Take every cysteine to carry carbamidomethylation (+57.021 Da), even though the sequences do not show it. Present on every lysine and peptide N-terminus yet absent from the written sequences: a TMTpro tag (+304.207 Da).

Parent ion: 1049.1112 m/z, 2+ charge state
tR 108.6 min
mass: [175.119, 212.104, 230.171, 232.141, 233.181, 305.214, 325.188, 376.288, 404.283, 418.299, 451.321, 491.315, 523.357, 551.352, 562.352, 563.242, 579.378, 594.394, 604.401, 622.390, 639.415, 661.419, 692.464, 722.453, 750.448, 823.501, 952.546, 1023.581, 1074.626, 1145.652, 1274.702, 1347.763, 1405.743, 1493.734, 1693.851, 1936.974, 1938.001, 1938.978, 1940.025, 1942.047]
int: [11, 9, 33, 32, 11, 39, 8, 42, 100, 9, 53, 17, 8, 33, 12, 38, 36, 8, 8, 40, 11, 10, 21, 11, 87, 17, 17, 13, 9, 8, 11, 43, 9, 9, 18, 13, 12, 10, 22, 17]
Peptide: VFAQPNLAEMIQK
Certainty: 99%
Chemical formula: C83[13C]14H159N19[15N]4O25S
Calculated mass: 2096.1949 Da
Explained intensity: 68%
Bond coverage: 10 of 12
Residues the ladder does not order: P5-L7
Matched peaks:
- 212.10: int(PN)
- 305.21: whole tag
- 325.19: int(PNL)
- 376.29: a1
- 404.28: b1
- 451.32: y1
- 523.36: a2
- 551.35: b2
- 562.35: y2-NH3
- 579.38: y2
- 594.39: a3
- 622.39: b3
- 692.46: y3
- 722.45: a4
- 750.45: b4
- 823.50: y4
- 952.55: y5
- 1023.58: y6
- 1074.63: b7
- 1274.70: b9
- 1347.76: y9
- 1405.74: b10

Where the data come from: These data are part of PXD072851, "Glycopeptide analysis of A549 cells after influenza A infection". Sample conditions: organism: Homo sapiens; influenza A virus; strain: A549; material: cells; fraction: F14. Peptides were produced with trypsin as the protease. Precursor fragmentation: HCD.